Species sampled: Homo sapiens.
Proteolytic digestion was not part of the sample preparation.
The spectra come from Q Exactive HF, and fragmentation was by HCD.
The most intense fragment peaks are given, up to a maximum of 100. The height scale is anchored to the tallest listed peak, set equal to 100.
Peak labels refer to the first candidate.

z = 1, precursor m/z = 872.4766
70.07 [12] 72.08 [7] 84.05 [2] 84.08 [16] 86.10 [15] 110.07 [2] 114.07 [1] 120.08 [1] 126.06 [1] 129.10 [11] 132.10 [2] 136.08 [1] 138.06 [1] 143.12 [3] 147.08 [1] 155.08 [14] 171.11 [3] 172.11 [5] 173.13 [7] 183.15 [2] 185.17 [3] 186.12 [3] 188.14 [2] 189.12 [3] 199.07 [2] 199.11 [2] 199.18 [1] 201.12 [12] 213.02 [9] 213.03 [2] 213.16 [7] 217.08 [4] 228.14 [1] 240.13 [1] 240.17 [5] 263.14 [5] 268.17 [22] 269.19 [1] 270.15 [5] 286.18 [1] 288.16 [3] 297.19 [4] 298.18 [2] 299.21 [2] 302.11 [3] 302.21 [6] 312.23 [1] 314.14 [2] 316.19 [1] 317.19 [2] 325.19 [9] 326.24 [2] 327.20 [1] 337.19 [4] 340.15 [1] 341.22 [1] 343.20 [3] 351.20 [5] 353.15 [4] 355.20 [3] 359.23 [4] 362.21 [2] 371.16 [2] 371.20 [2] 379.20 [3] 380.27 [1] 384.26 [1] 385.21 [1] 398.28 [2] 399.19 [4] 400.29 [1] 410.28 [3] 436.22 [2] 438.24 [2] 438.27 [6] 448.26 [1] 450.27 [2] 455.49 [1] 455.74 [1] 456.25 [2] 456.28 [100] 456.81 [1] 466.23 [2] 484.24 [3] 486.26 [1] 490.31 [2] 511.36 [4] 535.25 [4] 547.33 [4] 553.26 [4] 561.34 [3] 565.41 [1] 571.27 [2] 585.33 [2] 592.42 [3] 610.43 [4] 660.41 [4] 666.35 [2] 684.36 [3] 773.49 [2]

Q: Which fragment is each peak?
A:
ion	m/z
imm P	70.07
imm E-H2O	84.05
imm L/I	86.10
y1	132.10
y2-H2O	171.11
a2	173.13
y2	189.12
b2	201.12
internal GLG	228.14
internal PGL	268.17
b3	288.16
y3	302.21
internal SEP	314.14
internal PGLG	325.19
y4-H2O	341.22
y4	359.23
internal SEPG	371.16
b4-H2O	399.19
y5	456.28
b6-H2O	553.26
b6	571.27
y6	585.33
b7-H2O	666.35
b7	684.36

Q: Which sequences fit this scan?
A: SISEPGLGL, 99%

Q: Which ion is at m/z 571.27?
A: Identity of m/z 571.27: b6 - the first 6 residues (SISEPG), charge 1+.

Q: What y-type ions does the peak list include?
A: y1, y2, y3, y4, y5 and y6.

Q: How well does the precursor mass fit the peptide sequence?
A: We calculate m/z 872.4724, so the error is +4.8 ppm.

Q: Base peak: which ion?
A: m/z 456.28 is due to y5, that is, the last 5 residues (PGLGL), charge 1+.